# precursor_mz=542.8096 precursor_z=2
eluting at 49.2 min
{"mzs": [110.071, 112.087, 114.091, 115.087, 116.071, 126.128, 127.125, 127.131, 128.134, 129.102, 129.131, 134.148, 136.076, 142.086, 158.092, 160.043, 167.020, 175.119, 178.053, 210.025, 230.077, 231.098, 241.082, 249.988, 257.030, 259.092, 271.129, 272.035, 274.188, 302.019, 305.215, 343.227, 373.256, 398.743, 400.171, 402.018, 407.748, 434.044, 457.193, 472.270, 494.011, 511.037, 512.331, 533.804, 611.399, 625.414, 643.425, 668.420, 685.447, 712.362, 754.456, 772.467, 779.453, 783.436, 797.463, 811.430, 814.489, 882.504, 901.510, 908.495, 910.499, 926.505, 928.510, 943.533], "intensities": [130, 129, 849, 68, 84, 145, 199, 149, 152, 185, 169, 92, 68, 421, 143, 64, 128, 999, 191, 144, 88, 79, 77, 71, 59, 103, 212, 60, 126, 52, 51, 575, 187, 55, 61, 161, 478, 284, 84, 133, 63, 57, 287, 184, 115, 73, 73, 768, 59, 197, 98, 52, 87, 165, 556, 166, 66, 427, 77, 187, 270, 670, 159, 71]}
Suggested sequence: [Acetyl]-VEEGVRVVR [99%]
Modifications: acetylation on the N-terminus; Formula: C46H81N15O15; Theoretical neutral mass: 1083.6037 Da; Explained intensity: 70%; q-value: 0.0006; From protein: WD repeat-containing protein 75 (Wdr75, Q3U821); Location: 2-10; Organism: Mus musculus; Observed mass: 1083.605 Da; Stretches of unproven order: V5-R6
Explained peaks: imm. R-NH3 = 112.087 | a1 = 114.091 | b1 = 142.086 | y1-NH3 = 158.092 | y1 = 175.119 | internal-EE-CO = 231.098 | internal-EE-H2O = 241.082 | internal-EE = 259.092 | b2 = 271.129 | y2 = 274.188 | y6++ = 343.227 | y3 = 373.256 | y7-H2O++ = 398.743 | b3 = 400.171 | y7++ = 407.748 | b4 = 457.193 | y8++ = 472.270 | y4-NH3 = 512.331 | prec-H2O++ = 533.804 | y5-NH3 = 611.399 | y6-NH3 = 668.420 | y6 = 685.447 | b6 = 712.362 | a7 = 783.436 | y7-NH3 = 797.463 | b7 = 811.430 | y7 = 814.489 | a8 = 882.504 | b8 = 910.499 | y8-NH3 = 926.505 | y8 = 943.533

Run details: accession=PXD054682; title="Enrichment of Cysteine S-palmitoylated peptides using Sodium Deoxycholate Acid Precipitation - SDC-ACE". Species in the dataset: Acyrthosiphon pisum and Mus musculus. The sample: material: tissue membrane protein fraction (pooled TMT mix of six tissues); tmt channels: kidney, heart, brain, liver, brown adipose tissue, white adipose tissue (2 replicates each), tissue mixture; extract: SDC-ACE enriched de-palmitoylated peptides; method: TMTpro labelling, high pH RP fractionation, Orbitrap Exploris 480, HCD; fraction: high pH fraction 01. Enzyme used for proteolysis: trypsin. Peptide fragmentation: HCD.